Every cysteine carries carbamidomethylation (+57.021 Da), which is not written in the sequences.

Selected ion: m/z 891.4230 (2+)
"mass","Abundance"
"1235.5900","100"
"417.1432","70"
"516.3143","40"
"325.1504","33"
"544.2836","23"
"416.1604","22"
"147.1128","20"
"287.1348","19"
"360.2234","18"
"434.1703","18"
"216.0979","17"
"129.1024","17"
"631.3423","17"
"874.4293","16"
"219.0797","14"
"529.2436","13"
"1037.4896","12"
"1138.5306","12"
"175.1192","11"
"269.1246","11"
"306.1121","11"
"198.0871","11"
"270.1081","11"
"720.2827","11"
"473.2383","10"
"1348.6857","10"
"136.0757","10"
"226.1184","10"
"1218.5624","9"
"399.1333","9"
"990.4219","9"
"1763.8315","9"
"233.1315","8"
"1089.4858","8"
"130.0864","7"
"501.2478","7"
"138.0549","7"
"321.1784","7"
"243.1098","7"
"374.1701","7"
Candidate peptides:
1. QSAM[Oxidation]LPTYNEN[Deamidated]GVNVK (99%)
PTMs: oxidation on M4 and deamidation on N11 | Calculated mass: 1780.8302 Da | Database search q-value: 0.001 | From protein: Uncharacterized protein LOC118279217 (LOC118279217, A0A9R0DWW1) | Location: 163-178 | Taxon: Spodoptera frugiperda | Observed mass: 1780.831 Da
Explained peaks: y11 (1235.5900) | b4-17 (417.1432) | y5 (516.3143) | b4-18 (416.1604) | y1 (147.1128) | b3 (287.1348) | y3 (360.2234) | b4 (434.1703) | b2 (216.0979) | y1-18 (129.1024) | y6 (631.3423) | y8 (874.4293) | int AM[Oxidation] (219.0797) | b5-18 (529.2436) | y9 (1037.4896) | y10 (1138.5306) | b3-18 (269.1246) | int SAM[Oxidation] (306.1121) | b2-18 (198.0871) | b3-17 (270.1081) | int PTYNEN[Deamidated] (720.2827) | y12 (1348.6857) | immonium Y (136.0757) | y11-17 (1218.5624) | y1-17 (130.0864)

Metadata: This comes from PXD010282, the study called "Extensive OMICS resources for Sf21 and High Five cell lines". Species in the dataset: Spodoptera frugiperda and Trichoplusia ni. Sample details: strain: Sf21; material: cells; extract: tryptic peptides, high pH reversed-phase prefractionated; method: MaxQuant Andromeda peak list, HCD FTMS. Digestion: trypsin. Multiply charged fragments may be listed at their singly charged m/z, since the data were charge-deconvoluted.